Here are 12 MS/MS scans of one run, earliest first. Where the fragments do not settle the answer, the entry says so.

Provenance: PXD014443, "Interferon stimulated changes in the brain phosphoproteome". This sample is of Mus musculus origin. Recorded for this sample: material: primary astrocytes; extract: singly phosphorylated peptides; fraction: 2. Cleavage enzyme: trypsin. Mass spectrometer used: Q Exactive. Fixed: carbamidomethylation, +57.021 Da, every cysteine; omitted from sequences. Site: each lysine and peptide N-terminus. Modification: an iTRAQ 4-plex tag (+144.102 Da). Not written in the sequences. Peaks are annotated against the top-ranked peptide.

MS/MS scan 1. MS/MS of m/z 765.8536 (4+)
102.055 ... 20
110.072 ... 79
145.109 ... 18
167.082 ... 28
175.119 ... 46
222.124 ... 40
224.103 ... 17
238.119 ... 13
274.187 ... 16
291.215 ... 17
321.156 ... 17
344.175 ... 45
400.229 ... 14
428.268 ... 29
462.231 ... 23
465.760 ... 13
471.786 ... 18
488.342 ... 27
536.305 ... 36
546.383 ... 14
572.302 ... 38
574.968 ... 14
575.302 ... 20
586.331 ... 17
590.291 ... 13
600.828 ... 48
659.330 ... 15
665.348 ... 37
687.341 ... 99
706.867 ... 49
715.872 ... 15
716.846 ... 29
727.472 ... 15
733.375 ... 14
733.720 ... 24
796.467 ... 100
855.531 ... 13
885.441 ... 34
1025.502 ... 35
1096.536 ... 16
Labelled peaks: 175.119 y1 +R, 462.231 y4 +SAE, 590.291 y5 +Q, 687.341 y6 +P, 344.175 y6^2+, 885.441 y8 +PT, 488.342 b2 +AK, 727.472 b5 +PAA, 855.531 b6 +Q, 428.268 b6^2+, 471.786 b7^2+ +S, 536.305 b8^2+ +E, 600.828 b9^2+ +E, 665.348 b10^2+ +E, 715.872 b11^2+ +T, 1025.502 y10-H3PO4, 1096.536 y11-H3PO4, 706.867 b11-H2O^2+, 102.055 immonium E, 145.109 whole tag
Proposed sequence: AKPAAQSEEETATS(+79.97)PAAS(+79.97)PTPQSAER
Certainty: 80%
Next best: AKPAAQSEEETAT(+79.97)SPAAS(+79.97)PTPQSAER (10%)

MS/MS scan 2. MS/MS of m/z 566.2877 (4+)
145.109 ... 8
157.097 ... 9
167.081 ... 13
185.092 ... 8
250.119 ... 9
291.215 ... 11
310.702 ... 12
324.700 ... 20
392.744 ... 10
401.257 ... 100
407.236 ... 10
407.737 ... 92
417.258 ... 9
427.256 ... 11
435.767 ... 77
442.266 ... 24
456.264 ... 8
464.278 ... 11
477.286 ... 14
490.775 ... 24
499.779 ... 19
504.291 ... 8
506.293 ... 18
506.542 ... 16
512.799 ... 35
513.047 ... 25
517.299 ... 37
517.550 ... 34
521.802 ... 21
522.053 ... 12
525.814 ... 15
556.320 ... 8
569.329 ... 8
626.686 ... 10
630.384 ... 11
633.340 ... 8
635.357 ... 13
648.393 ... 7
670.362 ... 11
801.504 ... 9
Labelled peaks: 291.215 y1 +K, 801.504 y6, 401.257 y6^2+, 648.393 b4, 324.700 b4^2+, 392.744 y6-NH3^2+, 435.767 y7-H3PO4^2+, 630.384 b4-H2O, 407.737 b6-H3PO4^2+, 456.264 b7-H3PO4^2+, 499.779 b8-H3PO4^2+, 157.097 int. SP-CO, 167.081 int. SP-H2O, 185.092 int. SP, 417.258 int. GKS, 145.109 whole tag
Proposed sequence: SGKSPS(+79.97)PSPTS(+79.97)PGSLRK
Certainty: 85%
PTMs: phosphorylation on S6 and phosphorylation on S11; Theoretical neutral mass: 2261.1183 Da; Bond coverage: 3 of 16; Residues the ladder does not order: S1-S4, P5-S11, P12-R16

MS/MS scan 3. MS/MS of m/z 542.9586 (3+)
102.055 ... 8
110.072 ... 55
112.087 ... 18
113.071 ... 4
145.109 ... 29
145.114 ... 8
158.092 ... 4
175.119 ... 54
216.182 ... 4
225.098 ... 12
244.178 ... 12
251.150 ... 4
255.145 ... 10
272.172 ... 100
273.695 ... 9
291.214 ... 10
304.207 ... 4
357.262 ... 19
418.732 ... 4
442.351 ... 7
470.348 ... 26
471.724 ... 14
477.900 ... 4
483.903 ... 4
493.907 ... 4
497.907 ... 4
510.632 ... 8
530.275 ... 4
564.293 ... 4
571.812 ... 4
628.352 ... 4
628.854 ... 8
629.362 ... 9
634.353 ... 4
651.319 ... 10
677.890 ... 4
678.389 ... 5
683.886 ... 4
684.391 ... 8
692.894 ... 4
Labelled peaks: 175.119 y1 +R, 272.172 y2 +P, 244.178 b1 +V, 357.262 b2 +L, 470.348 b3 +L, 304.207 b4^2+ +H, 158.092 y1-NH3, 255.145 y2-NH3, 530.275 y10-H3PO4^2+, 629.362 b11-H3PO4^2+, 677.890 b12-H3PO4^2+, 216.182 a1, 442.351 a3, 225.098 int. HS, 251.150 int. LH, 110.072 immonium H, 112.087 immonium R-NH3, 145.109 whole tag, 678.389 b12-H3PO4^2+ M+1
Proposed sequence: VLLHSPGRPSS(+79.97)PR
Certainty: 85%
Next best: VLLHS(+79.97)PGRPSSPR (10%)
PTMs: phosphorylation on S11; Theoretical neutral mass: 1625.8525 Da; Bond coverage: 6 of 12; Residues the ladder does not order: S5-S11

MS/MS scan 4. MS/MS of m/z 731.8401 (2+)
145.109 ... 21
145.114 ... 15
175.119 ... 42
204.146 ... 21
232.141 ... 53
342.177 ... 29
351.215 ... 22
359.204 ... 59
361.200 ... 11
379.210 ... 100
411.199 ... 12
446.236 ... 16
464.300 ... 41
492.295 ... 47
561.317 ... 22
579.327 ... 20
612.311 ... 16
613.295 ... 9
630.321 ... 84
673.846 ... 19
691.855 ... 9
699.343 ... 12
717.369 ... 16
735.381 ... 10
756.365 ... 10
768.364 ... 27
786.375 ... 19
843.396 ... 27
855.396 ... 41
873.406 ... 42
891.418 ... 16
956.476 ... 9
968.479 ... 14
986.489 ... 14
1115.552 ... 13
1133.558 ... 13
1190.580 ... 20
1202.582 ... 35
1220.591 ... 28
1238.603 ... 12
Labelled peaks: 175.119 y1 +R, 359.204 y3 +PS, 446.236 y4 +S, 630.321 y6 +PS, 232.141 b1 +S, 379.210 b2 +F, 492.295 b3 +I, 579.327 b4 +S, 342.177 y3-NH3, 612.311 y6-H2O, 613.295 y6-NH3, 699.343 y7-H3PO4, 786.375 y8-H3PO4, 873.406 y9-H3PO4, 986.489 y10-H3PO4, 1133.558 y11-H3PO4, 361.200 b2-H2O, 561.317 b4-H2O, 735.381 b6-H3PO4, 1190.580 b11-H3PO4, 204.146 a1, 351.215 a2, 464.300 a3, 145.109 whole tag
Proposed sequence: SFISSS(+79.97)PSSPSR
Certainty: 95%
PTMs: phosphorylation on S6; Theoretical neutral mass: 1461.6623 Da; Bond coverage: 8 of 11; Residues the ladder does not order: S5-S6, P7-S8, P10-S11

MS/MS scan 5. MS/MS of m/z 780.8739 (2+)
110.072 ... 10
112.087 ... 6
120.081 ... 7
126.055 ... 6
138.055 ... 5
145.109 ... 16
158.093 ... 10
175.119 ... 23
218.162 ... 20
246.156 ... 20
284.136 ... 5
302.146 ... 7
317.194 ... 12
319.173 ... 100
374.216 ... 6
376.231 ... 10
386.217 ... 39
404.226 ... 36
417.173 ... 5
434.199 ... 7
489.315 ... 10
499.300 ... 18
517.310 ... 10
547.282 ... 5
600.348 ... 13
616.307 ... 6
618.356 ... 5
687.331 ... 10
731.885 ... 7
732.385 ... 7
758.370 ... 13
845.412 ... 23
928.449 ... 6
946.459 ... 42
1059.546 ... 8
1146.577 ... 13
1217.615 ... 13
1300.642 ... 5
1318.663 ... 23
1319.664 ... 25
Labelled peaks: 175.119 y1 +R, 319.173 y3 +GS, 434.199 y4 +D, 547.282 y5 +I, 246.156 b1 +T, 317.194 b2 +A, 404.226 b3 +S, 517.310 b4 +L, 618.356 b5 +T, 158.093 y1-NH3, 302.146 y3-NH3, 417.173 y4-NH3, 616.307 y6-H3PO4, 845.412 y9-H3PO4, 946.459 y10-H3PO4, 1059.546 y11-H3PO4, 1146.577 y12-H3PO4, 1217.615 y13-H3PO4, 386.217 b3-H2O, 499.300 b4-H2O, 600.348 b5-H2O, 218.162 a1, 376.231 a3, 489.315 a4, 731.885 parent-H3PO4^2+, 112.087 immonium R-NH3, 145.109 whole tag, 732.385 parent-H3PO4^2+ M+1
Proposed sequence: TASLTSAAS(+79.97)IDGSR
Certainty: 98%
PTMs: phosphorylation on S9; Theoretical neutral mass: 1559.7314 Da; Bond coverage: 9 of 13; Residues the ladder does not order: S6-S9, G12-S13

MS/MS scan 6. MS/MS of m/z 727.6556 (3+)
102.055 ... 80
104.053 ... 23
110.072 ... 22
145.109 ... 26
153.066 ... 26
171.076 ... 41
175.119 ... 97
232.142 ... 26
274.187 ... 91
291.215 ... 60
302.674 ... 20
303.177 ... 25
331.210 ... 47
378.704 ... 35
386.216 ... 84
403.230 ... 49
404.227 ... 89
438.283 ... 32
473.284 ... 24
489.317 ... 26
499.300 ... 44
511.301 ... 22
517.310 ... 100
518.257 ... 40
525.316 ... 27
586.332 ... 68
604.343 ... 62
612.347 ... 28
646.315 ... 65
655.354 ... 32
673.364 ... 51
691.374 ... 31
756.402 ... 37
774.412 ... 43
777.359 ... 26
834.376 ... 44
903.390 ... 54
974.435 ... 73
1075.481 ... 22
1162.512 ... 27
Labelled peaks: 175.119 y1 +R, 274.187 y2 +V, 403.230 y3 +E, 518.257 y4 +D, 646.315 y5 +Q, 777.359 y6 +M, 834.376 y7 +G, 232.142 b1 +S, 303.177 b2 +A, 404.227 b3 +T, 517.310 b4 +L, 604.343 b5 +S, 691.374 b6 +S, 974.435 y9-H3PO4, 1075.481 y10-H3PO4, 1162.512 y11-H3PO4, 386.216 b3-H2O, 499.300 b4-H2O, 586.332 b5-H2O, 673.364 b6-H2O, 774.412 b7-H2O, 489.317 a4, 102.055 immonium E, 104.053 immonium M, 145.109 whole tag
Proposed sequence: SATLSSTESTAS(+79.97)GMQDEVR
Certainty: 98%
PTMs: phosphorylation on S12; Theoretical neutral mass: 2179.9426 Da; Bond coverage: 13 of 18; Residues the ladder does not order: T7-S12

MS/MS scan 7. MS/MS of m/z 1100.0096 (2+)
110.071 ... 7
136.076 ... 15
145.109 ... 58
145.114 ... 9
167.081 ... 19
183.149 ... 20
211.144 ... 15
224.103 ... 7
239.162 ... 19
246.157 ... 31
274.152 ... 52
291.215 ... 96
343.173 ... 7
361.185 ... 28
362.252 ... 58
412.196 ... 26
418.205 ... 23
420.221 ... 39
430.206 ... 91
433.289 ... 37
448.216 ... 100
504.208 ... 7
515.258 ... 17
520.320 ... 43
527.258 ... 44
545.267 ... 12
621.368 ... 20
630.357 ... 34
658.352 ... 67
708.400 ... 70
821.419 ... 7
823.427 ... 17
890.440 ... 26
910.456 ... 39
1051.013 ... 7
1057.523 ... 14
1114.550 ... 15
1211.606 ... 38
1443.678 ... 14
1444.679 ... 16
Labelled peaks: 291.215 y1 +K, 362.252 y2 +A, 433.289 y3 +A, 520.320 y4 +S, 621.368 y5 +T, 708.400 y6 +S, 823.427 y7 +D, 910.456 y8 +S, 1057.523 y9 +F, 1114.550 y10 +G, 1211.606 y11 +P, 274.152 b1 +E, 361.185 b2 +S, 448.216 b3 +S, 545.267 b4 +P, 658.352 b5 +L, 821.419 b6 +Y, 1443.678 y13-H3PO4, 343.173 b2-H2O, 430.206 b3-H2O, 527.258 b4-H2O, 890.440 b7-H3PO4, 246.157 a1, 420.221 a3, 630.357 a5, 1051.013 parent-H3PO4^2+, 183.149 int. PL-CO, 211.144 int. PL, 504.208 int. PGFSD, 136.076 immonium Y, 145.109 whole tag, 1444.679 y13-H3PO4 M+1
Proposed sequence: ESSPLYS(+79.97)PGFSDSTSAAK
Certainty: 99%
PTMs: phosphorylation on S7; Theoretical neutral mass: 2198.0024 Da; Bond coverage: 17 of 17; Residues the ladder does not order: none

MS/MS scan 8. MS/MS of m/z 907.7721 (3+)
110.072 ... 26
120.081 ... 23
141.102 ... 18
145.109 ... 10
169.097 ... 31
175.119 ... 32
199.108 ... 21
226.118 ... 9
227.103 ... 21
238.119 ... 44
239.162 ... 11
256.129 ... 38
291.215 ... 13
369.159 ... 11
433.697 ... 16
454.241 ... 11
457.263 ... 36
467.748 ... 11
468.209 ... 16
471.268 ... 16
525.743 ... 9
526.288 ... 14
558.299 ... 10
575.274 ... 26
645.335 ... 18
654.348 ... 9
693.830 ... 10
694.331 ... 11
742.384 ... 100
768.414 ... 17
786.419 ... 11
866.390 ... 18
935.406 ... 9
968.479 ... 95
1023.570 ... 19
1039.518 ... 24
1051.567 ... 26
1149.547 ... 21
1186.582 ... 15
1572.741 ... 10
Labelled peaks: 175.119 y1 +R, 471.268 y5, 558.299 y6 +S, 645.335 y7 +S, 742.384 y8 +P, 968.479 y10 +PE, 1039.518 y11 +A, 1186.582 y12 +F, 1572.741 y16, 866.390 b6, 433.697 b6^2+, 525.743 b8^2+ +SP, 1149.547 b9 +V, 575.274 b9^2+, 454.241 y5-NH3, 457.263 b3-H3PO4, 768.414 b6-H3PO4, 935.406 b7-H2O, 468.209 b7-H2O^2+, 1051.567 b9-H3PO4, 526.288 b9-H3PO4^2+, 693.830 b12-H2O^2+, 694.331 b12-NH3^2+, 141.102 int. PA-CO, 169.097 int. PA, 199.108 int. PE-CO, 226.118 int. PGA, 227.103 int. PE, 238.119 int. PAS-H2O, 256.129 int. PAS, 120.081 immonium F, 145.109 whole tag
Proposed sequence: SRS(+79.97)PVDSPVPASMFAPEPSSPGAAR
Certainty: 75%
Next best: S(+79.97)RSPVDSPVPASMFAPEPSSPGAAR (10%)

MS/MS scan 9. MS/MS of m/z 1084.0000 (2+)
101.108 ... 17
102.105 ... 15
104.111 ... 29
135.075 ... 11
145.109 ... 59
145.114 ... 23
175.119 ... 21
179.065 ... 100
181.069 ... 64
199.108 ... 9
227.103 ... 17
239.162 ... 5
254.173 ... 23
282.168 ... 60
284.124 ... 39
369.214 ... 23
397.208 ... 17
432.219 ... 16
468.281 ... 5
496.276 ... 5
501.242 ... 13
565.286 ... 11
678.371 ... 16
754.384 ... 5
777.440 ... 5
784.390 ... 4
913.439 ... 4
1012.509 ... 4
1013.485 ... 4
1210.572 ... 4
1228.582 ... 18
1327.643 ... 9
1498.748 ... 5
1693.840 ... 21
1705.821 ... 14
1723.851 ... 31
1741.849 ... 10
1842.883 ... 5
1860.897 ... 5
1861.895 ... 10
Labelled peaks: 175.119 y1 +R, 432.219 y3 +QE, 282.168 b1 +H, 565.286 b4 +PEG, 678.371 b5 +I, 777.440 b6 +V, 501.242 y4-H3PO4, 254.173 a1, 284.124 int. PEG, 397.208 int. PEGI, 496.276 int. PEGIV, 145.109 whole tag
Proposed sequence: HPEGIVSEVEM(+15.99)LSS(+79.97)QER
Certainty: 75%
Next best: HPEGIVS(+79.97)EVEM(+15.99)LSSQER (10%)

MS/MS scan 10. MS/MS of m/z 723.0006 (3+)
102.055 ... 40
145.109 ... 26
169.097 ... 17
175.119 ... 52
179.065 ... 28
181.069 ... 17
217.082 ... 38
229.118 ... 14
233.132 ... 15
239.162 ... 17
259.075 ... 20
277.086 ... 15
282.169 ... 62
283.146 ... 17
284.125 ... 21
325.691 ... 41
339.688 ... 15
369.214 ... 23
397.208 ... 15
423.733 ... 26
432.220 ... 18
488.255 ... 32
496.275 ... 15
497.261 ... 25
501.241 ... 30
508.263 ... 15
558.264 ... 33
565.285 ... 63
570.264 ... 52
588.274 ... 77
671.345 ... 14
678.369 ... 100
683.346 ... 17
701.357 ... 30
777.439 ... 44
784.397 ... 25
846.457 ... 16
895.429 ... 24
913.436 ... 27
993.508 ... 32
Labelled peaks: 175.119 y1 +R, 432.220 y3 +QE, 282.169 b1 +H, 508.263 b3 +PE, 565.285 b4 +G, 283.146 b4^2+, 678.369 b5 +I, 339.688 b5^2+, 777.439 b6 +V, 993.508 b8 +SE, 497.261 b8^2+, 501.241 y4-H3PO4, 588.274 y5-H3PO4, 701.357 y6-H3PO4, 846.457 b7-H2O, 423.733 b7-H2O^2+, 488.255 b8-H2O^2+, 217.082 int. SE, 229.118 int. EV, 259.075 int. EM(+15.99)-H2O, 277.086 int. EM(+15.99), 284.125 int. PEG, 397.208 int. PEGI, 496.275 int. PEGIV, 102.055 immonium E, 145.109 whole tag
Proposed sequence: HPEGIVSEVEM(+15.99)LSS(+79.97)QER
Certainty: 95%
PTMs: oxidation on M11 and phosphorylation on S14; Theoretical neutral mass: 2165.9786 Da; Bond coverage: 8 of 16; Residues the ladder does not order: P2-E3, S7-E8, V9-S14, Q15-E16

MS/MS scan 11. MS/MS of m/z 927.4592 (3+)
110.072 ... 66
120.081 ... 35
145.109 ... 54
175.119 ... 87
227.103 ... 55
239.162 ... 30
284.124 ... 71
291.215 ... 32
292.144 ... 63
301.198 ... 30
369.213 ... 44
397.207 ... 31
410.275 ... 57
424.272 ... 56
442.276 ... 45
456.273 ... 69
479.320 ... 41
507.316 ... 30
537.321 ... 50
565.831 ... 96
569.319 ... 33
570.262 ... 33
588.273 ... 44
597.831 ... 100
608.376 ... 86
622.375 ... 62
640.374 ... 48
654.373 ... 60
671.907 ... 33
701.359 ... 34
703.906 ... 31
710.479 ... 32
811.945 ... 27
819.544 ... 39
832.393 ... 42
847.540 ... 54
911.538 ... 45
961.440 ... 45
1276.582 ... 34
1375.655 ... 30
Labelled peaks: 175.119 y1 +R, 292.144 b1 +M(+15.99), 911.538 b5, 456.273 b5^2+, 569.319 b7^2+ +PE, 597.831 b8^2+ +G, 654.373 b9^2+ +I, 703.906 b10^2+ +V, 811.945 b12^2+ +SE, 588.273 y5-H3PO4, 701.359 y6-H3PO4, 832.393 y7-H3PO4, 961.440 y8-H3PO4, 1276.582 y11-H3PO4, 1375.655 y12-H3PO4, 710.479 b4-CH4SO, 847.540 b5-CH4SO, 227.103 int. PE, 284.124 int. PEG, 397.207 int. PEGI, 507.316 int. PKH, 110.072 immonium H, 145.109 whole tag
Proposed sequence: M(+15.99)LPKHPEGIVSEVEMLSS(+79.97)QER
Certainty: 70%
Next best: M(+15.99)LPKHPEGIVSEVEMLS(+79.97)SQER (30%)

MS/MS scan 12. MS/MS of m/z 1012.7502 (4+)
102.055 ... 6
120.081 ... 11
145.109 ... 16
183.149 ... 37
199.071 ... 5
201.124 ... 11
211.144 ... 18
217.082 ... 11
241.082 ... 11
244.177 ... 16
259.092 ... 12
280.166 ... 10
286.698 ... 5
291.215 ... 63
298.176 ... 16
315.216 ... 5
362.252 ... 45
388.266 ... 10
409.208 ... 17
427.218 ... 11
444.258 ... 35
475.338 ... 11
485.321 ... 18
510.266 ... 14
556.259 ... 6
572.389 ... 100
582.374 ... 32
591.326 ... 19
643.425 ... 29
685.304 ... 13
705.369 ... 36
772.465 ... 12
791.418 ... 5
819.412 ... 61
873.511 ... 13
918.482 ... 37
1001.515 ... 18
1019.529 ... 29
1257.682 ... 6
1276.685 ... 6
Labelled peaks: 291.215 y1 +K, 362.252 y2 +A, 475.338 y3 +L, 572.389 y4 +P, 286.698 y4^2+, 643.425 y5 +A, 772.465 y6 +E, 873.511 y7 +T, 1257.682 y11, 244.177 b1 +V, 315.216 b2 +A, 444.258 b3 +E, 591.326 b4 +F, 705.369 b5 +N, 819.412 b6 +N, 918.482 b7 +V, 1019.529 b8 +T, 1001.515 b8-H2O, 791.418 a6, 183.149 int. PL-CO, 199.071 int. SE-H2O, 201.124 int. VT, 211.144 int. PL, 217.082 int. SE, 241.082 int. EE-H2O, 259.092 int. EE, 280.166 int. VTP-H2O, 298.176 int. VTP, 427.218 int. PLSE, 556.259 int. PLSEE, 685.304 int. PLSEEE, 102.055 immonium E, 120.081 immonium F, 145.109 whole tag
Proposed sequence: VAEFNNVTPLSEEEVTSVKDM(+15.99)S(+79.97)PSAETEAPLAK
Certainty: 60%
Next best: VAEFNNVTPLS(+79.97)EEEVTSVKDM(+15.99)SPSAETEAPLAK (15%); VAEFNNVTPLSEEEVTS(+79.97)VKDM(+15.99)SPSAETEAPLAK (15%); VAEFNNVTPLSEEEVT(+79.97)SVKDM(+15.99)SPSAETEAPLAK (5%)